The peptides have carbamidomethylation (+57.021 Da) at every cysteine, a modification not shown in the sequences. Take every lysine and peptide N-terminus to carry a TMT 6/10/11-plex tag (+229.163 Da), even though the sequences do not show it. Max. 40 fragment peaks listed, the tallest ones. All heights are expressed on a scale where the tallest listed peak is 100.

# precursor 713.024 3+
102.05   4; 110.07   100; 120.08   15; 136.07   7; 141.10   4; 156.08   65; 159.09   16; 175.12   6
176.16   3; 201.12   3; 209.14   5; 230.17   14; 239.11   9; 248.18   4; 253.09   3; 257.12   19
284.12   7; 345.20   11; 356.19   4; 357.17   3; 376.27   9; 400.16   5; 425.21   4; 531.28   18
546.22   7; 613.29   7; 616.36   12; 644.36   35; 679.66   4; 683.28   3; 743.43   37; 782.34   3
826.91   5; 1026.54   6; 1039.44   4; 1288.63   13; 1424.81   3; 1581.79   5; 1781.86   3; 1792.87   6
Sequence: DWIVPADFDHVGAEVTH (confidence 99%)
Molecular formula: C95[13C]4H142N23[15N]O29; Share of listed intensity explained: 89%; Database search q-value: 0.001; Cleavage: one end was not made by the enzyme; Stretches of unproven order: P5-D7, F8-D9, H10-V11
Marked peaks: immonium E (102.05) | immonium H (110.07) | immonium F (120.08) | y1 (156.08) | immonium W (159.09) | internal VT (201.12) | cleaved tag (230.17) | y2-H2O (239.11) | internal DH (253.09) | y2 (257.12) | internal PAD (284.12) | b1 (345.20) | y3 (356.19) | internal VGAE (357.17) | internal FDH (400.16) | y8^2 (425.21) | b2 (531.28) | internal PADFD (546.22) | y6 (613.29) | a3 (616.36) | b3 (644.36) | internal PADFDH (683.28) | b4 (743.43) | b13^2 (826.91) | b7 (1026.54) | b9 (1288.63) | b12 (1581.79) | b14 (1781.86) | y16 (1792.87)

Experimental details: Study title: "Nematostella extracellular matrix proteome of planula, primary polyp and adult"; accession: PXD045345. The sample comes from Nematostella vectensis. Conditions of this sample: material: decellularized mesoglea (extracellular matrix). Digestion was done with trypsin. The spectra were recorded on Q Exactive.